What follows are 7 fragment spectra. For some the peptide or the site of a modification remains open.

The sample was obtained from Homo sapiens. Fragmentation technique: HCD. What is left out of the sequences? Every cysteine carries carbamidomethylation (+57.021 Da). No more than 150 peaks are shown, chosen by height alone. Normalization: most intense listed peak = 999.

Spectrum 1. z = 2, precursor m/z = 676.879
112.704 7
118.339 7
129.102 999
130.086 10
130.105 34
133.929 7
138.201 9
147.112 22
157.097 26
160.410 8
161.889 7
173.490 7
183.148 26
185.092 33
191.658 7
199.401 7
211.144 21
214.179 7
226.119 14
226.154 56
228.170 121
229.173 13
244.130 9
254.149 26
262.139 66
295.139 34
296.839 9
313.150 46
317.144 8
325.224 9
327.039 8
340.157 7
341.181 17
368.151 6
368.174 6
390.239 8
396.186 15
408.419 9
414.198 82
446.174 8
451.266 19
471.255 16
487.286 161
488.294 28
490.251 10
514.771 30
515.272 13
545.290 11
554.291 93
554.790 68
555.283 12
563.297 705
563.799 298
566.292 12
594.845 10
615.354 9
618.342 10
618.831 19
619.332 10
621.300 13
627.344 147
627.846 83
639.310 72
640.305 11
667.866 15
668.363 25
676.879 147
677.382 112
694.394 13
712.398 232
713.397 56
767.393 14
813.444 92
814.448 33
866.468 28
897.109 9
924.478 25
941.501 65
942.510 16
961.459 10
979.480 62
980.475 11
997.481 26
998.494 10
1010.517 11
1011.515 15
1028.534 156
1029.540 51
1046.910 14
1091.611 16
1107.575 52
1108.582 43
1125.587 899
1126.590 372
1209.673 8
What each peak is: 147.112 y1 +K, 262.139 y2 +D, 487.286 y4 +PK, 712.398 y6 +PQ, 813.444 y7 +T, 941.501 y8 +Q, 471.255 y8++, 1028.534 y9 +S, 514.771 y9++, 1125.587 y10 +P, 563.297 y10++, 627.344 y11++ +K, 228.170 b2 +VK, 325.224 b3 +P, 866.468 b8, 1091.611 b10 +PK, 129.102 y1-H2O, 130.086 y1-NH3, 244.130 y2-H2O, 924.478 y8-NH3, 1010.517 y9-H2O, 1011.515 y9-NH3, 1107.575 y10-H2O, 554.291 y10-H2O++, 618.342 y11-H2O++, 618.831 y11-NH3++, 211.144 b2-NH3, 668.363 precursor-NH3++, 676.879 precursor++, 157.097 PS-CO internal, 185.092 PS internal, 226.119 PQ internal, 226.154 KP internal, 295.139 PSQ-H2O internal, 313.150 PSQ internal, 317.144 SQT internal, 341.181 PKD internal, 414.198 PSQT internal, 451.266 PQPK internal, 566.292 PQPKD internal, 639.310 PSQTPQ internal, 130.105 y1-H2O M+1, 229.173 b2 M+1, 488.294 y4 M+1, 515.272 y9++ M+1, 554.790 y10-H2O++ M+1, 563.799 y10++ M+1, 619.332 y11-NH3++ M+1, 627.846 y11++ M+1, 677.382 precursor++ M+1, 713.397 y6 M+1, 814.448 y7 M+1, 942.510 y8 M+1, 1029.540 y9 M+1, 1108.582 y10-H2O M+1, 1126.590 y10 M+1
Possible peptides:
1. VKPSQTPQPKDK (very strong)
Modified residues: none | Order not fixed by the main ion series: P7-Q8, P9-K10

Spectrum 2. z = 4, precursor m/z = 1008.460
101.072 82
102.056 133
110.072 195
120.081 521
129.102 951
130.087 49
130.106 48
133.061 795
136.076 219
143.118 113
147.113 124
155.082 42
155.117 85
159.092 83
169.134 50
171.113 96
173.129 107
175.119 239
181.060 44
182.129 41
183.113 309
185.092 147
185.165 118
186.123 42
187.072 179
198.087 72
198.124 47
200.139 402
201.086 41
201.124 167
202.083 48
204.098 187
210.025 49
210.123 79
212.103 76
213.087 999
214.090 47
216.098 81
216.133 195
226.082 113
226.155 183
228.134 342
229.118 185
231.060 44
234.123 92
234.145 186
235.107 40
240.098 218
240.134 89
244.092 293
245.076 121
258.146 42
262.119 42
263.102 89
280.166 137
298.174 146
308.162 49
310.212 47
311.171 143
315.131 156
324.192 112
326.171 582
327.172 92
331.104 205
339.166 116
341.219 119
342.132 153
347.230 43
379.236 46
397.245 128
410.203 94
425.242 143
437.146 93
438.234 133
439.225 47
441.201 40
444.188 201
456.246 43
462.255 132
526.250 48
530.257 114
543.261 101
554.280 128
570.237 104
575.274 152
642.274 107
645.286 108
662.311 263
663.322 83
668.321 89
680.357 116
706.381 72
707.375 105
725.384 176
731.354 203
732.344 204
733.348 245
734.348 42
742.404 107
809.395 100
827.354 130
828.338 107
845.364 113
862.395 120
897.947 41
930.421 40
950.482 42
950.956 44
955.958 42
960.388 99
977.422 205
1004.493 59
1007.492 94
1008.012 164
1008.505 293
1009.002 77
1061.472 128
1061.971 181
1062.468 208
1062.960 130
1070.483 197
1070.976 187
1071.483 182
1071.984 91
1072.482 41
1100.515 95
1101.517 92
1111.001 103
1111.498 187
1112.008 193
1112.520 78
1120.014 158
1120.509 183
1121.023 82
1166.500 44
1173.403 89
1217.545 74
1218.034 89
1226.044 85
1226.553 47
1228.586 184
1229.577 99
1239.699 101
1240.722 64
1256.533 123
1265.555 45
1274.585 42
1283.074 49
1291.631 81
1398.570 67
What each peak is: 133.061 y1 +N, 204.098 y2 +A, 575.274 y5 +KNE, 662.311 y6 +S, 733.348 y7 +A, 862.395 y8 +E, 977.422 y9 +D, 228.134 b2 +QV, 341.219 b3 +L, 456.246 b4 +D, 742.404 b7 +SKA, 897.947 b16++, 1070.483 b19++ +DDD, 1120.014 b20++ +V, 1226.044 b22++ +PD, 187.072 y2-NH3, 315.131 y3-H2O, 645.286 y6-NH3, 845.364 y8-NH3, 960.388 y9-NH3, 210.123 b2-H2O, 324.192 b3-NH3, 438.234 b4-H2O, 526.250 b5-NH3, 725.384 b7-NH3, 1061.472 b19-H2O++, 1111.001 b20-H2O++, 1111.498 b20-NH3++, 1217.545 b22-NH3++, 101.072 a1, 200.139 a2, 326.171 PDL internal, 342.132 PED internal, 425.242 VPDL internal, 554.280 PDLVE internal, 668.321 PDLVEN internal, 680.357 PKPEDI internal, 102.056 imm(E), 120.081 imm(F), 327.172 PDL internal M+1, 734.348 y7 M+1, 1061.971 b19-H2O++ M+1, 1062.468 b19-H2O++ M+2, 1062.960 b19-H2O++ M+3, 1070.976 b19++ M+1, 1071.483 b19++ M+2, 1071.984 b19++ M+3, 1112.008 b20-NH3++ M+1, 1112.520 b20-NH3++ M+2, 1120.509 b20++ M+1, 1226.553 b22++ M+1
Possible peptides:
1. QVLDSKAPKPEDIDEEDDDVPDLVENFDEASKNEAN isolated at M+1 (moderate)
2. QVLDSKAPKPEDIDEEDDDVPDLVEN(deam)FDEASKNEAN (very weak)
A deamidated peptide is hard to tell from a heavier isotope of the unmodified one.

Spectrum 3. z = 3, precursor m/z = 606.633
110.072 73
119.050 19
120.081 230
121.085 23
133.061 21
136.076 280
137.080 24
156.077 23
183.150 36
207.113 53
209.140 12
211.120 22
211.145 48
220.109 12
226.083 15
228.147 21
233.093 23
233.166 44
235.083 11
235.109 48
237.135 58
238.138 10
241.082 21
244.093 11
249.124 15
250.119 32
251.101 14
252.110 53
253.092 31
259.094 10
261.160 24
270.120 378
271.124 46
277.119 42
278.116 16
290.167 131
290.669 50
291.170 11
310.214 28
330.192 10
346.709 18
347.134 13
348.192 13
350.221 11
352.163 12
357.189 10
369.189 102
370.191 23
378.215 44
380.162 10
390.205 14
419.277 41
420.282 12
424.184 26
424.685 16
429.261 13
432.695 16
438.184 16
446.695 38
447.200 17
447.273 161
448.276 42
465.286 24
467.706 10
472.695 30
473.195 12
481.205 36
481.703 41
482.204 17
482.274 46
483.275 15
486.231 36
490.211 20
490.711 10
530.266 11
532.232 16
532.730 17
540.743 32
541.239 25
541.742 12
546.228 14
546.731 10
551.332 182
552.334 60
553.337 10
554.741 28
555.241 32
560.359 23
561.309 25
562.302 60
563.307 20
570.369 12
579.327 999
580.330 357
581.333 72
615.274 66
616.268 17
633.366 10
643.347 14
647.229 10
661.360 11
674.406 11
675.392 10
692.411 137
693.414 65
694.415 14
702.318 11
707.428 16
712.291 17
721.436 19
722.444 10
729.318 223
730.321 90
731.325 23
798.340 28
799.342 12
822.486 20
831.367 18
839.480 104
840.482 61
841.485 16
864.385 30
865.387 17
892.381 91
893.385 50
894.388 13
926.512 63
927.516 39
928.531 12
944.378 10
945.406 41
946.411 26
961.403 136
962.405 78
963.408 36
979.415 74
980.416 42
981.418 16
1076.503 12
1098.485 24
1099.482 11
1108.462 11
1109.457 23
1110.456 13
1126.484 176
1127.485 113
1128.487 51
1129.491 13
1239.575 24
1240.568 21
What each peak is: 133.061 y1 +N, 270.120 y2 +H, 369.189 y3 +V, 482.274 y4 +L, 579.327 y5 +P, 290.167 y5++, 692.411 y6 +L, 346.709 y6++, 839.480 y7 +F, 926.512 y8 +S, 228.147 b2 +AR, 357.189 b3 +E, 486.231 b4 +E, 615.274 b5 +E, 729.318 b6 +N, 892.381 b7 +Y, 446.695 b7++, 979.415 b8 +S, 490.211 b8++, 1126.484 b9 +F, 1239.575 b10 +L, 252.110 y2-H2O, 253.092 y2-NH3, 352.163 y3-NH3, 562.302 y5-NH3, 211.120 b2-NH3, 235.109 b4-NH3++, 712.291 b6-NH3, 438.184 b7-NH3++, 961.403 b8-H2O, 481.205 b8-H2O++, 481.703 b8-NH3++, 1109.457 b9-NH3, 554.741 b9-H2O++, 864.385 a7, 1098.485 a9, 183.150 LP-CO internal, 209.140 VH-CO internal, 211.145 LP internal, 226.083 EN-H2O internal, 233.093 YS-H2O internal, 233.166 FL-CO internal, 237.135 VH internal, 241.082 EE-H2O internal, 244.093 EN internal, 250.119 NY-CO internal, 251.101 YS internal, 259.094 EE internal, 261.160 FL internal, 278.116 NY internal, 310.214 PLV internal, 348.192 SFL internal, 350.221 LVH internal, 447.273 PLVH internal, 110.072 imm(H), 120.081 imm(F), 136.076 imm(Y), 121.085 imm(F) M+1, 137.080 imm(Y) M+1, 238.138 VH internal M+1, 271.124 y2 M+1, 290.669 y5++ M+1, 291.170 y5++ M+2, 370.191 y3 M+1, 447.200 b7++ M+1, 448.276 PLVH internal M+1, 482.204 b8-NH3++ M+1, 483.275 y4 M+1, 490.711 b8++ M+1, 555.241 b9-H2O++ M+1, 563.307 y5-NH3 M+1, 580.330 y5 M+1, 581.333 y5 M+2, 693.414 y6 M+1, 694.415 y6 M+2, 730.321 b6 M+1, 731.325 b6 M+2, 840.482 y7 M+1, 841.485 y7 M+2, 865.387 a7 M+1, 893.385 b7 M+1, 894.388 b7 M+2, 927.516 y8 M+1, 962.405 b8-H2O M+1, 963.408 b8-H2O M+2, 980.416 b8 M+1, 981.418 b8 M+2, 1099.482 a9 M+1, 1110.456 b9-NH3 M+1, 1127.485 b9 M+1, 1128.487 b9 M+2, 1129.491 b9 M+3, 1240.568 b10 M+1
Possible peptides:
1. AREEENYSFLPLVHN (very strong)
Modified residues: none | Order not fixed by the main ion series: A1-R2

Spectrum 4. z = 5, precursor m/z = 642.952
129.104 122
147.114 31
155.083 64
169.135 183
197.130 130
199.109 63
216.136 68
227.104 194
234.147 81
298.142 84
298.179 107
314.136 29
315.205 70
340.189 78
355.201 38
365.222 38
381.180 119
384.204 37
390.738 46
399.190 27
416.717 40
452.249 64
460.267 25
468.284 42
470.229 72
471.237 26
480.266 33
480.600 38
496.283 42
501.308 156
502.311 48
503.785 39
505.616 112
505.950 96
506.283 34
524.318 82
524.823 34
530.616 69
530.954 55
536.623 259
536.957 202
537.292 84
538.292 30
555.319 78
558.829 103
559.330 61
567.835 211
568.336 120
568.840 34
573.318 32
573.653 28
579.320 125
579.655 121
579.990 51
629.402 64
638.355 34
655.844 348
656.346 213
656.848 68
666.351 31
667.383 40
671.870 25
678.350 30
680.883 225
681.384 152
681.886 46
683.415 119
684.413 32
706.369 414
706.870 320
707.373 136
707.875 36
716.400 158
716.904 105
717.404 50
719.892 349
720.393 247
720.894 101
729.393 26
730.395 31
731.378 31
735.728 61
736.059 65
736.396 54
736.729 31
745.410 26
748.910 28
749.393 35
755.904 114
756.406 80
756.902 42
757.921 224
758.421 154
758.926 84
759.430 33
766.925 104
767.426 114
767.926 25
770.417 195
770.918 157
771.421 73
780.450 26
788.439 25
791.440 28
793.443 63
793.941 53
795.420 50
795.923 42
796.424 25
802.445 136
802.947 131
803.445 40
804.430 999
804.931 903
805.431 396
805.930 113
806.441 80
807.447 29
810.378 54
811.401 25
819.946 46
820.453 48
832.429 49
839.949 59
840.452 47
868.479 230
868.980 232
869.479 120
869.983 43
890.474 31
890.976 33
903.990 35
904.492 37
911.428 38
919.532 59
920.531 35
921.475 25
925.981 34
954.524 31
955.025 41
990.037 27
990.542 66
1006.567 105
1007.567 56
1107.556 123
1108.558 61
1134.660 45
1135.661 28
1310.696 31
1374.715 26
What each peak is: 147.114 y1 +K, 234.147 y2 +S, 501.308 y5 +PGL, 655.844 y13++, 706.369 y14++ +T, 755.904 y15++ +V, 804.430 y16++ +P, 536.623 y16+++, 839.949 y17++ +A, 890.474 y18++ +T, 216.136 b2 +KS, 683.415 b6, 390.738 b7++ +P, 524.318 b10++ +PGL, 1134.660 b11 +S, 567.835 b11++, 680.883 b13++ +PE, 716.400 b14++ +A, 766.925 b15++ +T, 802.445 b16++ +A, 129.104 y1-H2O, 795.420 y16-H2O++, 199.109 b2-NH3, 558.829 b11-H2O++, 757.921 b15-H2O++, 793.443 b16-H2O++, 155.083 PG internal, 169.135 PV-CO internal, 197.130 PV internal, 227.104 PE internal, 298.142 PEA internal, 298.179 LSP internal, 314.136 SPE internal, 340.189 PEL internal, 355.201 KPE internal, 365.222 LPPG internal, 399.190 PEAT internal, 468.284 KPEL internal, 470.229 PEATA internal, 502.311 y5 M+1, 524.823 b10++ M+1, 536.957 y16+++ M+1, 537.292 y16+++ M+2, 559.330 b11-H2O++ M+1, 568.336 b11++ M+1, 568.840 b11++ M+2, 656.346 y13++ M+1, 656.848 y13++ M+2, 681.384 b13++ M+1, 681.886 b13++ M+2, 684.413 b6 M+1, 706.870 y14++ M+1, 707.373 y14++ M+2, 707.875 y14++ M+3, 716.904 b14++ M+1, 717.404 b14++ M+2, 756.406 y15++ M+1, 756.902 y15++ M+2, 758.421 b15-H2O++ M+1, 758.926 b15-H2O++ M+2, 759.430 b15-H2O++ M+3, 767.426 b15++ M+1, 767.926 b15++ M+2, 793.941 b16-H2O++ M+1, 795.923 y16-H2O++ M+1, 796.424 y16-H2O++ M+2, 802.947 b16++ M+1, 803.445 b16++ M+2, 804.931 y16++ M+1, 805.431 y16++ M+2, 805.930 y16++ M+3, 840.452 y17++ M+1, 890.976 y18++ M+1, 1135.661 b11 M+1
Possible peptides:
1. KSKPELPPGLSPEATAPVTPSRPEGGEPGLSK (strong)
Modified residues: none | Order not fixed by the main ion series: K1-S2, K3-L6, P8-L10, P12-E13, P20-E27, P28-L30

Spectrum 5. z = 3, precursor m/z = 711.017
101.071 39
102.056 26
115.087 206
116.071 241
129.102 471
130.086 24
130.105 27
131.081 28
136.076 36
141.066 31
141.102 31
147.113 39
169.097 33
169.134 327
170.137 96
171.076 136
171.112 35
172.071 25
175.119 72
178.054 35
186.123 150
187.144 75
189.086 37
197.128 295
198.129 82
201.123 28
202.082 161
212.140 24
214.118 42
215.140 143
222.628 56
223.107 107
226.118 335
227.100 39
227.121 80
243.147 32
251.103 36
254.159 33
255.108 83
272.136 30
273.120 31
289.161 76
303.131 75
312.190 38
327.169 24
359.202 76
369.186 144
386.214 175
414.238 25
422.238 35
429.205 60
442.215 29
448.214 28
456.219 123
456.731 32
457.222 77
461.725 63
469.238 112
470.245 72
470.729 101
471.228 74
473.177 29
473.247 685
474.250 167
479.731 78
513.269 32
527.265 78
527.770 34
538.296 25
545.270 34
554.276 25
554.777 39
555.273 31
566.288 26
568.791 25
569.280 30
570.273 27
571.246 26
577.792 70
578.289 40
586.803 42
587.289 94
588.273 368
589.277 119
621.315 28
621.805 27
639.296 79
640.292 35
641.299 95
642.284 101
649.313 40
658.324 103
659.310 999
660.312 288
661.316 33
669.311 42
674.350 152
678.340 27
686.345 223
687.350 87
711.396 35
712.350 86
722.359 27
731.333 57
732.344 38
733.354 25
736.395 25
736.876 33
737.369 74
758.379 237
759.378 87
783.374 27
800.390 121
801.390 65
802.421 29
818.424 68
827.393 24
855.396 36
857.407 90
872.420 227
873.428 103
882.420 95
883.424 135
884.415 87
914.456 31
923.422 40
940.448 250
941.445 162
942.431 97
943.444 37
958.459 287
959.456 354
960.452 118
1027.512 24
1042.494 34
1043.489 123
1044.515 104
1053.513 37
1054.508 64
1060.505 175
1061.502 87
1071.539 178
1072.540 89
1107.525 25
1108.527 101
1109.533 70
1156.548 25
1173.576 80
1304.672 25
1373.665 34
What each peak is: 289.161 y2 +RN, 386.214 y3 +P, 473.247 y4 +S, 588.273 y5 +D, 659.310 y6 +A, 758.379 y7 +V, 872.420 y8 +N, 959.456 y9 +S, 1060.505 y10 +T, 1173.576 y11 +L, 649.313 y19+++, 186.123 b2 +KG, 686.345 b7, 800.390 b8 +N, 857.407 b9 +G, 429.205 b9++, 958.459 b10 +T, 479.731 b10++, 1071.539 b11 +L, 586.803 b12++ +T, 1373.665 b14 +SN, 736.876 b15++ +V, 272.136 y2-NH3, 369.186 y3-NH3, 456.219 y4-NH3, 571.246 y5-NH3, 641.299 y6-H2O, 642.284 y6-NH3, 855.396 y8-NH3, 942.431 y9-NH3, 1042.494 y10-H2O, 1043.489 y10-NH3, 1156.548 y11-NH3, 169.097 b2-NH3, 669.311 b7-NH3, 783.374 b8-NH3, 940.448 b10-H2O, 470.729 b10-H2O++, 1054.508 b11-NH3, 527.265 b11-H2O++, 577.792 b12-H2O++, 621.315 b13-H2O++, 621.805 b13-NH3++, 678.340 b14-H2O++, 171.076 TS-H2O internal, 171.112 VA internal, 172.071 NG internal, 187.144 TL-CO internal, 189.086 TS internal, 197.128 TL-H2O internal, 202.082 SN internal, 214.118 VN internal, 215.140 TL internal, 254.159 PR internal, 255.108 NGT-H2O internal, 273.120 NGT internal, 303.131 TSN internal, 102.056 imm(E), 457.222 y4-NH3 M+1, 471.228 b10-H2O++ M+1, 474.250 y4 M+1, 527.770 b11-H2O++ M+1, 578.289 b12-H2O++ M+1, 589.277 y5 M+1, 660.312 y6 M+1, 661.316 y6 M+2, 687.350 b7 M+1, 759.378 y7 M+1, 801.390 b8 M+1, 873.428 y8 M+1, 941.445 b10-H2O M+1, 960.452 y9 M+1, 1061.502 y10 M+1, 1072.540 b11 M+1
Possible peptides:
1. KGTENGVNGTLTSNVADSPRN (very strong)
Modified residues: none | Order not fixed by the main ion series: K1-G2, T3-V7, R20-N21

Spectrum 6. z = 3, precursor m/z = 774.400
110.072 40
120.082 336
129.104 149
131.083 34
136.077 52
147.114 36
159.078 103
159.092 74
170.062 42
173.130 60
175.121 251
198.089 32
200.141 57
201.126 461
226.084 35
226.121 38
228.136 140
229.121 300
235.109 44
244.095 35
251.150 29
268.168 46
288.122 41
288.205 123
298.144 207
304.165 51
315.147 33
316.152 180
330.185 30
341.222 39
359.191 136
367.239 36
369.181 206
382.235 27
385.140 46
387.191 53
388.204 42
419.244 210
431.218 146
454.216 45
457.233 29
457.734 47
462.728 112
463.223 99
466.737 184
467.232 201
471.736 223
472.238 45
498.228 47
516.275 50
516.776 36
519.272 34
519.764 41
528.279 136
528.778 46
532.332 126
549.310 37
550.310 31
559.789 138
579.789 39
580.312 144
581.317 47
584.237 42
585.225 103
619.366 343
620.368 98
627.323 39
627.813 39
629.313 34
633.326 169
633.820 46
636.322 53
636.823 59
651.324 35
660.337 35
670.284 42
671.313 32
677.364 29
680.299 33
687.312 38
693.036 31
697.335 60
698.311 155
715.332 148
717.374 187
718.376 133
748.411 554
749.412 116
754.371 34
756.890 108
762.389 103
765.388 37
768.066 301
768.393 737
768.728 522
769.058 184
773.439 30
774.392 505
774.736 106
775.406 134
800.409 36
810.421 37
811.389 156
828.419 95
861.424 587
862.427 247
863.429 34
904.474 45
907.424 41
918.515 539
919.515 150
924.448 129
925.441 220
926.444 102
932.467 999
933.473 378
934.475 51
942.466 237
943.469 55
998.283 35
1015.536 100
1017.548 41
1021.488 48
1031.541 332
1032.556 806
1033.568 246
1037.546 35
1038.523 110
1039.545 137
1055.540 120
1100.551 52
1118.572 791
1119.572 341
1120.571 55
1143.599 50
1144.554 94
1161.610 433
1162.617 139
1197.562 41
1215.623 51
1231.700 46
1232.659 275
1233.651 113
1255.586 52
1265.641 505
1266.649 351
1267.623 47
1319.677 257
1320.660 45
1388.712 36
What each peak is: 175.121 y1 +R, 288.205 y2 +L, 419.244 y3 +M, 532.332 y4 +L, 619.366 y5 +S, 748.411 y6 +E, 918.515 y8 +GL, 1032.556 y9 +N, 1161.610 y10 +E, 1319.677 y12 +SA, 660.337 y12++, 1015.536 y9-NH3, 1215.623 y11-NH3, 765.388 y14-H2O++, 1143.599 b10-NH3, 636.823 b11-NH3++, 288.122 SAE internal, 298.144 DLS-H2O internal, 316.152 DLS internal, 387.191 DLSA internal, 120.082 imm(F), 620.368 y5 M+1, 749.412 y6 M+1, 919.515 y8 M+1, 1033.568 y9 M+1, 1162.617 y10 M+1
Possible peptides:
1. (ac)-FETLIKDLSAENGLESLMLR (strong)
Modified residues: acetylation on the N-terminus | Order not fixed by the main ion series: F1-L8, S9-A10, G13-L14
Likely interfering peptide: QDKDDIINIFSVASGHLYER (3+), giving 244.095 b2, 304.165 y2, 467.232 y3, 580.312 y4, 715.332 b6, 717.374 y5, 774.392 y6, 828.419 b7, 861.424 y7, 932.467 y8, 942.466 b8, 1031.541 y9, 1055.540 b9, 1118.572 y10, 1265.641 y11, 1388.712 b12

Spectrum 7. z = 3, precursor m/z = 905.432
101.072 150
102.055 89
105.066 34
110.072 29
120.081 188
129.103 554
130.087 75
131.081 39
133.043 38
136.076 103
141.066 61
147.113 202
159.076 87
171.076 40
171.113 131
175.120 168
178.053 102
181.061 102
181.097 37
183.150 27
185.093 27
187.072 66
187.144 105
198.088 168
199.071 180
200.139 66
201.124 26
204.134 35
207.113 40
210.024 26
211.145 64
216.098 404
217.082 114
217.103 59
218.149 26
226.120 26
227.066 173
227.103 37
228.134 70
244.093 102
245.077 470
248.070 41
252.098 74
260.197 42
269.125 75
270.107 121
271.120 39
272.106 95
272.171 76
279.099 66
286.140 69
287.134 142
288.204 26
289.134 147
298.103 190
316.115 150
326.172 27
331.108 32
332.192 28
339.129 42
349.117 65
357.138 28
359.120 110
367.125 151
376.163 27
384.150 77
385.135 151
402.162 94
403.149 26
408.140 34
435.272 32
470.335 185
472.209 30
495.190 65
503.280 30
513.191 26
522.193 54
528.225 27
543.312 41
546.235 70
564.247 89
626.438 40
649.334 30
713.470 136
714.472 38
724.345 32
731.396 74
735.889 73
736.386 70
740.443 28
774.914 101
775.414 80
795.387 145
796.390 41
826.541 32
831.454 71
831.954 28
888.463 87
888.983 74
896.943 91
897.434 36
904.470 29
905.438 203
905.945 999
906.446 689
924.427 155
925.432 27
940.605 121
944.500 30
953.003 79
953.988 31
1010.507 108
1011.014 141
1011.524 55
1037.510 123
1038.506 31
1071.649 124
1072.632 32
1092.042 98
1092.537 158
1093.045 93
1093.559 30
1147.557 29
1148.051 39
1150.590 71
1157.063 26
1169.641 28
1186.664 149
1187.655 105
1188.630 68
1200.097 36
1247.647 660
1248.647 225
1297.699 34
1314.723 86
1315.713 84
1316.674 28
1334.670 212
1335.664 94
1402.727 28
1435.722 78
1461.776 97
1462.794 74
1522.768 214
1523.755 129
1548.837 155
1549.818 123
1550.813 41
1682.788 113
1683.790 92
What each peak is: 147.113 y1 +K, 260.197 y2 +L, 187.144 y3++ +L, 470.335 y4 +P, 626.438 y5 +R, 713.470 y6 +S, 826.541 y7 +L, 940.605 y8 +N, 1071.649 y9 +M, 1186.664 y10 +D, 1314.723 y11 +Q, 1461.776 y12 +F, 731.396 y12++, 1548.837 y13 +S, 774.914 y13++, 831.454 y14++ +L, 888.463 y15++ +N, 953.003 y16++ +E, 1010.507 y17++ +D, 1092.042 y18++ +Y, 245.077 b2 +ED, 316.115 b3 +A, 403.149 b4 +S, 129.103 y1-H2O, 130.087 y1-NH3, 1169.641 y10-NH3, 1297.699 y11-NH3, 1147.557 y19-NH3++, 227.066 b2-H2O, 298.103 b3-H2O, 385.135 b4-H2O, 513.191 b5-H2O, 102.055 a1, 217.082 a2, 269.125 ASQ-H2O internal, 287.134 ASQ internal, 359.120 DEN internal, 402.162 DASQ internal, 408.140 YDE internal, 101.072 imm(Q), 120.081 imm(F), 136.076 imm(Y), 714.472 y6 M+1, 775.414 y13++ M+1, 831.954 y14++ M+1, 1011.014 y17++ M+1, 1011.524 y17++ M+2, 1092.537 y18++ M+1, 1093.045 y18++ M+2, 1148.051 y19-NH3++ M+1
Possible peptides:
1. EDASQYDENLSFQDMNLSRPLLK isolated at M+1 (strong)
Modified residues: none | Order not fixed by the main ion series: E1-D2
Likely interfering peptide: KCSTSPLLEACEFLR (2+), giving 175.120 y1, 288.204 y2, 289.134 b2, 376.163 b3, 435.272 y3, 564.247 b5, 724.345 y5, 795.387 y6, 924.427 y7, 1037.510 y8, 1150.590 y9, 1247.647 y10, 1435.722 y12, 1522.768 y13, 1682.788 y14